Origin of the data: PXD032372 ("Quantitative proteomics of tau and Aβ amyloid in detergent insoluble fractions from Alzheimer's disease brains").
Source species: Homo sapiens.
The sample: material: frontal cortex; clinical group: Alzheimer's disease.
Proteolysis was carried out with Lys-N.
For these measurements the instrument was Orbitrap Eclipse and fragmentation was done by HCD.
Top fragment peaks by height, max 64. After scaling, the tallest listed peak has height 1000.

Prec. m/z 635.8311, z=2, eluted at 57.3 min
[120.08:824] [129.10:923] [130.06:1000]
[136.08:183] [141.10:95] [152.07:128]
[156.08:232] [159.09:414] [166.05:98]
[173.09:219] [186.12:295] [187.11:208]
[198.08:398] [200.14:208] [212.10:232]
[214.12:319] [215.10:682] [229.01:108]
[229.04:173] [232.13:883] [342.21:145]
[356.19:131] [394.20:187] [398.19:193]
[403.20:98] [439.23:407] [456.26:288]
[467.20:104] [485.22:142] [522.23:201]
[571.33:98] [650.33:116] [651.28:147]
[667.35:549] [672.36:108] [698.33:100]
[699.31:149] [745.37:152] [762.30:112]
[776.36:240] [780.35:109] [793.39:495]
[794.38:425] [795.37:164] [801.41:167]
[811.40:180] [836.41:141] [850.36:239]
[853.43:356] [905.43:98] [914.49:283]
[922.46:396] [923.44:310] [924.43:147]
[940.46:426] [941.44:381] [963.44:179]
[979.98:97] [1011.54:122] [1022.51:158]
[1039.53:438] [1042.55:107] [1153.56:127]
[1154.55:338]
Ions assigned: 232.13 [y2], 342.21 [b3], 456.26 [b4], 667.35 [b6], 853.43 [b7], 940.46 [b8], 1039.53 [b9], 1153.56 [b10], 214.12 [y2-H2O], 215.10 [y2-NH3], 439.23 [b4-NH3], 650.33 [b6-NH3], 836.41 [b7-NH3], 922.46 [b8-H2O], 923.44 [b8-NH3], 1022.51 [b9-NH3], 1011.54 [a9], 485.22 [internal-PNWS], 159.09 [immonium W]
Sequence: KNVNPNWSVNV
Estimated confidence: 99%
Modifications: none; Precursor mass error: +0.8 ppm; Explained intensity: 37%; Backbone bonds with an ion: 7 of 10; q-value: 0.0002; Observed mass: 1269.648 Da